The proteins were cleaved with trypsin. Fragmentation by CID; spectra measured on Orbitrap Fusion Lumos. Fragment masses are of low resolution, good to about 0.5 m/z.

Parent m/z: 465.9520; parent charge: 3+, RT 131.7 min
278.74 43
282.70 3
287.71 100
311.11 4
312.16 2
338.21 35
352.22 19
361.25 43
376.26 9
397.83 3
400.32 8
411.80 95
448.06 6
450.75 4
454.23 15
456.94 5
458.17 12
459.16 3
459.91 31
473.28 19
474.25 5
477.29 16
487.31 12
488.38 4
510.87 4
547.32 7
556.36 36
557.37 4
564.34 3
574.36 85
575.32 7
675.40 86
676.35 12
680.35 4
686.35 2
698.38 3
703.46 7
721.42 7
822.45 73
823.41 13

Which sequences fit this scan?
(+229.16)-VAFQFPTK(+229.16) (confident, 99%)

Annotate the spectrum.
* 376.26 = y1+
* 477.29 = y2+
* 574.36 = y3+
* 287.71 = y3++
* 721.42 = y4+
* 361.25 = y4++
* 400.32 = b2+
* 547.32 = b3+
* 675.40 = b4+
* 338.21 = b4++
* 822.45 = b5+
* 411.80 = b5++
* 510.87 = b7++
* 556.36 = y3-H2O+
* 703.46 = y4-H2O+
* 352.22 = y4-H2O++
* 459.91 = prec-H2O+++
* 575.32 = y3+ 13C
* 676.35 = b4+ 13C
* 823.41 = b5+ 13C

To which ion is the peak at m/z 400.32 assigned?
m/z 400.32 = b2+; the first 2 residues (VA), charge 1+.

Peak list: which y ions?
y1, y2, y3 and y4.

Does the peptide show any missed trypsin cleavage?
It has none.